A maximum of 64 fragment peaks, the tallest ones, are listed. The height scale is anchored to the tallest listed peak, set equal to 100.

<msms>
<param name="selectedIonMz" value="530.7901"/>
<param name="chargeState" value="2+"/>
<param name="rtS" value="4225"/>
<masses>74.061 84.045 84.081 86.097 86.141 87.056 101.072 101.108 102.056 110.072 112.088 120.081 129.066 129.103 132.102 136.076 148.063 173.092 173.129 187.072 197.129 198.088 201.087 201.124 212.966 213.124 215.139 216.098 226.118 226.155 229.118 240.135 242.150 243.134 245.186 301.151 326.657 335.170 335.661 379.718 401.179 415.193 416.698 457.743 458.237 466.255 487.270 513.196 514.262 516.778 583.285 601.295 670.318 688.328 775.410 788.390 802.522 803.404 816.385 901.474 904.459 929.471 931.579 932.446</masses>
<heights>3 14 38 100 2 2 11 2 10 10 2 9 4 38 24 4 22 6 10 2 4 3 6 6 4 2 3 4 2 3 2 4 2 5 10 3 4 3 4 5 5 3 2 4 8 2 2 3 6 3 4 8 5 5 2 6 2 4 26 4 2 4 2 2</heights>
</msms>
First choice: REDLSSQLL, probability 99%
Mods: none
Theoretical neutral mass: 1059.5560 Da
Error: +9.1 ppm
Bonds covered: 7 of 8
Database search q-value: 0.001
Protein: Golgin subfamily A member 1 (GOLGA1, Q92805)
Species: Homo sapiens
Measured neutral mass: 1059.566 Da
Order taken from the database: E2-D3
Fragment assignments:
mz,ion
84.045,Imm-E-H2O
86.097,Imm-L/I
101.072,Imm-Q
102.056,Imm-E
112.088,Imm-R-NH3
132.102,y1+
173.129,internal LS-CO
198.088,internal SQ-H2O
201.124,internal LS
216.098,internal SQ
229.118,internal DL
242.150,internal QL
245.186,y2+
301.151,b5++
335.661,b6-H2O++
401.179,b3+
514.262,b4+
583.285,b5-H2O+
601.295,b5+
670.318,b6-H2O+
688.328,b6+
788.390,a7+
816.385,b7+
901.474,a8+
904.459,y8+
929.471,b8+

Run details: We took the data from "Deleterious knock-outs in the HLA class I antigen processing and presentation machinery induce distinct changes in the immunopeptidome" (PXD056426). The sample was taken from Homo sapiens. The sample: strain: HAP1; material: cultured cells; extract: HLA class I immunopeptides (W6/32 immunoprecipitation). Peptides analyzed as is, no protease digest. The instrument was Q Exactive HF, and the fragmentation method was HCD.